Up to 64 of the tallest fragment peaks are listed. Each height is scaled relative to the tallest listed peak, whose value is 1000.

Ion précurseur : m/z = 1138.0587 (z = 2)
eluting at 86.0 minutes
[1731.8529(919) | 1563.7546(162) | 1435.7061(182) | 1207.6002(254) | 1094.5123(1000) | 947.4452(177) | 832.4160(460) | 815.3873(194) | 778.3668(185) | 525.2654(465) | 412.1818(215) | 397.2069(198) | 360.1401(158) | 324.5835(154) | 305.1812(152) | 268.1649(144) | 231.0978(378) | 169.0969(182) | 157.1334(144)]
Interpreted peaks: 305.1812 is y3, 832.4160 is y8, 947.4452 is y9, 1094.5123 is y10, 1207.6002 is y11, 1435.7061 is y13, 1563.7546 is y15, 1731.8529 is y17, 815.3873 is y8-NH3, 268.1649 is b3-H2O, 397.2069 is b4-H2O, 157.1334 is a2, 169.0969 is int PA, 231.0978 is int TE, 360.1401 is int TEE, 412.1818 is int PAGAD, 525.2654 is int PAGADL
Interpretation: ALTEEPAGADLIFDQGDNITGK
Match confidence: fairly high
Modifications: none
Cleavages seen: 8 of 21
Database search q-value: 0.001
Source protein: NAD(P)-binding domain-containing protein (KK1_042549, A0A151R149)
Protein positions: 499-520
Protein's organism: Cajanus cajan
Specificity: one end was not made by the enzyme
Order not shown by the fragments: A1-E5, P6-A7, G8-A9, D10-L11, Q15-I19, T20-K22

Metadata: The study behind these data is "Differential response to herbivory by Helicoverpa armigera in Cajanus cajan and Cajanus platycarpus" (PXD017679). The sample was sourced from Cajanus cajan. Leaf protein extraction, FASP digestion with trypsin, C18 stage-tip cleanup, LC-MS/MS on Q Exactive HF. Sample details: material: leaf. Protein digestion was performed with trypsin. The data come from Q Exactive HF.